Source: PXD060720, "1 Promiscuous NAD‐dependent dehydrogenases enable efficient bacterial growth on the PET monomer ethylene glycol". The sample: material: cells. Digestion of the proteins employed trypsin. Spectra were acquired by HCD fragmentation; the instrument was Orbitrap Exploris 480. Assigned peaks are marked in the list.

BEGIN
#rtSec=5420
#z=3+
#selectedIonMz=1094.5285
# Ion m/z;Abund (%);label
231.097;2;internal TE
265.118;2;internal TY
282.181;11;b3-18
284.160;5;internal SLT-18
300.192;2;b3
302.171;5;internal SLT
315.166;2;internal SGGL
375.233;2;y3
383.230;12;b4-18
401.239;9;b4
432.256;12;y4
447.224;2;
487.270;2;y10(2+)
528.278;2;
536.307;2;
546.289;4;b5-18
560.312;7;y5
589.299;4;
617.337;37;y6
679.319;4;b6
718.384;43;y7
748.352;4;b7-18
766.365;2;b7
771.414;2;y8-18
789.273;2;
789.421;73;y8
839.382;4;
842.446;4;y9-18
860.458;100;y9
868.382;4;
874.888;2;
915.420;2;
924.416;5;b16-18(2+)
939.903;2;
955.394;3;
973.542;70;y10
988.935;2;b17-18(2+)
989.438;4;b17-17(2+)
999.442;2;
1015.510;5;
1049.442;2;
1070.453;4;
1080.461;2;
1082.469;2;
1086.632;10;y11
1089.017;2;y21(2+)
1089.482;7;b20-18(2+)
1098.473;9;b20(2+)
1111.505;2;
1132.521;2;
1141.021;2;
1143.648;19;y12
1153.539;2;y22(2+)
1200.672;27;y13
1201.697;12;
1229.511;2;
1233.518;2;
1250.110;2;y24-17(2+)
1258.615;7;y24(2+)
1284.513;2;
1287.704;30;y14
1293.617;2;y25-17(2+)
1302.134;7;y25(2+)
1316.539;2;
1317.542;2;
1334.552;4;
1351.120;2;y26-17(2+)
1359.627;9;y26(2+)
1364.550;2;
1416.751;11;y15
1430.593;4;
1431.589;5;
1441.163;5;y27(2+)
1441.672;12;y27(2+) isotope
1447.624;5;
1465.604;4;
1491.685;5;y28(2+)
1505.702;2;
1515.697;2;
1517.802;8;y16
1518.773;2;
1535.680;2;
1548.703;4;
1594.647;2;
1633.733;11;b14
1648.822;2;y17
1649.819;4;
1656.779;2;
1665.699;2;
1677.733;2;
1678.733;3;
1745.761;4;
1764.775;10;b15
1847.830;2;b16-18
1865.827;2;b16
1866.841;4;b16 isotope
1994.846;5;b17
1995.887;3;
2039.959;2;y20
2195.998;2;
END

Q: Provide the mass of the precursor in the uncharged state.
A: Taking the proton mass 1.00728 off the m/z and then multiplying by 3 gives 3280.564 Da.

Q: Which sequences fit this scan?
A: VSLTYN[Deamidated]SPIEHDFEMTESGGLLAATGQGTVR - almost certain, 99%

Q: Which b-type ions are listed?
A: b3, b4, b6, b7, b14, b15, b16, b17 and b20.

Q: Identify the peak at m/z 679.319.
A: mz=679.319; ion=b6; description=the first 6 residues (VSLTYN), charge 1+